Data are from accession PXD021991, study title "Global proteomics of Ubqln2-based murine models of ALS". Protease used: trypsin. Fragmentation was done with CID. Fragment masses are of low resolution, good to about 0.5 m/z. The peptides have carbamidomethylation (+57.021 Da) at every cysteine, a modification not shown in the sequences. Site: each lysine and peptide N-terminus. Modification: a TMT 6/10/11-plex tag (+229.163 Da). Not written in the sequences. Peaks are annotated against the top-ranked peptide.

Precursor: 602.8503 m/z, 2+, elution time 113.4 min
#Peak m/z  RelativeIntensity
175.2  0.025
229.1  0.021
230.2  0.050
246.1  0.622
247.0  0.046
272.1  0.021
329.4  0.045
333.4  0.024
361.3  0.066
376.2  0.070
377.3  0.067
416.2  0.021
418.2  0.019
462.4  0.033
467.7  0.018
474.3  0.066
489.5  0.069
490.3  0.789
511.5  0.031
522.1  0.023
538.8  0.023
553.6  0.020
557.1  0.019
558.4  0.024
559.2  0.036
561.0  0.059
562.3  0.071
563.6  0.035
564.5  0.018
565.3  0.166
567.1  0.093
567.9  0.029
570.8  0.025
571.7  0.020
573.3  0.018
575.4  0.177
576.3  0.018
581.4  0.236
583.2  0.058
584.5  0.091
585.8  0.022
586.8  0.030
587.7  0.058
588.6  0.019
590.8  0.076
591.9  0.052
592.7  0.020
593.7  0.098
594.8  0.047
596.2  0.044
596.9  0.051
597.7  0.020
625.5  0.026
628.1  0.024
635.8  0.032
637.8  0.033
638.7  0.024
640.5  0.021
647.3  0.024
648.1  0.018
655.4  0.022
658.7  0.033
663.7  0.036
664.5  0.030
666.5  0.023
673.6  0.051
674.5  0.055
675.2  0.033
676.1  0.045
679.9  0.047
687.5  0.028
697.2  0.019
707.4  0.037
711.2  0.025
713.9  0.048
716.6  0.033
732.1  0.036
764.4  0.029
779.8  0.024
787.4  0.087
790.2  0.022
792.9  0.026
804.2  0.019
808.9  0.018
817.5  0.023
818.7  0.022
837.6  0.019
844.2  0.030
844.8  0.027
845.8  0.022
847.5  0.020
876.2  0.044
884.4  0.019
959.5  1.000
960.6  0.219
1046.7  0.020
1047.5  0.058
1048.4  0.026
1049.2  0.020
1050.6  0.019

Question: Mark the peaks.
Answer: 175.2: y1; 246.1: y2; 474.3: b2; 674.5: b4; 787.4: b5; 959.5: b7; 229.1: y2-NH3; 593.7: parent-H2O^2; 960.6: b7 iso1

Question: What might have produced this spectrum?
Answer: MISILGDAR
Match confidence: high, 99%